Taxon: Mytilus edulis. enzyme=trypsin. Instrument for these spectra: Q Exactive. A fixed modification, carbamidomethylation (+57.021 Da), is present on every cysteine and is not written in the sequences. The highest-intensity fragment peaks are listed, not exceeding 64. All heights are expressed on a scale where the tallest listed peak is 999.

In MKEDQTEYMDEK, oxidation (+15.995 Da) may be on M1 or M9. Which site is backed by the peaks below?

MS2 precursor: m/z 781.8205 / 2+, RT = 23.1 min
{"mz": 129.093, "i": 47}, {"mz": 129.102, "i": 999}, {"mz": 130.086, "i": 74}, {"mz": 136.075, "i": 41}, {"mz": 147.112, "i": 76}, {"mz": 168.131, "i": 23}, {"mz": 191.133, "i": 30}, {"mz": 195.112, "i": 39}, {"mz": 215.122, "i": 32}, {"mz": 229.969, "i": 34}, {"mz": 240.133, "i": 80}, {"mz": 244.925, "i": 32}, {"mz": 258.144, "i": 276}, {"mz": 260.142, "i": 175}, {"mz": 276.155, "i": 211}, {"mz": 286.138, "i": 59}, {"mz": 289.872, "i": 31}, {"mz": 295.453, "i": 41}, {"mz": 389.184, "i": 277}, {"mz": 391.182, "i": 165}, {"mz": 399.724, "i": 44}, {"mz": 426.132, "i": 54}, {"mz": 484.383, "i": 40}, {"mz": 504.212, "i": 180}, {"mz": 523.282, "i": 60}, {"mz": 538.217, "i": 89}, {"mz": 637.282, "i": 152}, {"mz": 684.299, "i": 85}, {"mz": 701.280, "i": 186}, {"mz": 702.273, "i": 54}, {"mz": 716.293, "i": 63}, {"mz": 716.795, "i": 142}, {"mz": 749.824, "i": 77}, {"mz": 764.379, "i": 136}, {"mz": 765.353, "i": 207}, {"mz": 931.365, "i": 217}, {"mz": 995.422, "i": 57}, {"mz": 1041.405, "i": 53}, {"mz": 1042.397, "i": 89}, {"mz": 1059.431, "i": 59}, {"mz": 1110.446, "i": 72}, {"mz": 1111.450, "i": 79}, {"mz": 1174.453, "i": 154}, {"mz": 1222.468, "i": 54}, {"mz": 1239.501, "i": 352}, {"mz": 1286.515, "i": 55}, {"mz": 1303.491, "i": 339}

With the modification on M9 there is a fit to b3 at 389.184, y7 at 931.365 and y10 at 1303.491; with it on M1 there is not. MKEDQTEYM(+15.99)DEK, modified at M9.

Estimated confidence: 0.99
Peak assignments:
147.112: y1
276.155: y2
391.182: y3
538.217: y4
701.280: y5
931.365: y7
1059.431: y8
1174.453: y9
1303.491: y10
716.293: y11^2+
260.142: b2
389.184: b3
504.212: b4
129.102: y1-H2O
130.086: y1-NH3
258.144: y2-H2O
637.282: y5-CH4SO
995.422: y8-CH4SO
1041.405: y8-H2O
1042.397: y8-NH3
1239.501: y10-CH4SO
684.299: y11-CH4SO^2+
749.824: prec-CH4SO^2+
426.132: internal YM(+15.99)D
136.075: Imm-Y